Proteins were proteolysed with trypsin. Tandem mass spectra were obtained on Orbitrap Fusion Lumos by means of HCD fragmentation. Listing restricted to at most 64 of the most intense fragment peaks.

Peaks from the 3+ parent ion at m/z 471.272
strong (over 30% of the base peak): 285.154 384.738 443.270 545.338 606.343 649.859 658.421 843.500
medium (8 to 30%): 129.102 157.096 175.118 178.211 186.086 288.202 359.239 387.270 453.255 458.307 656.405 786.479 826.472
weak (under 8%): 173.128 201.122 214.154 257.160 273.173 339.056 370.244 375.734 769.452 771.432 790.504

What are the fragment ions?
175.118	y1
288.202	y2
359.239	y3
656.405	y6
771.432	y7
606.343	y11(2+)
649.859	y12(2+)
201.122	b2
173.128	a2

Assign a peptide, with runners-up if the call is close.
LSGQRVDSPLALR, 99%
Probable second peptide in the scan: VGQISAVIR (2+, m/z 471.79): b2 157.096, b3 285.154, y3 387.270, y4 458.307, y5 545.338, y6 658.421, y7 786.479, y8 843.500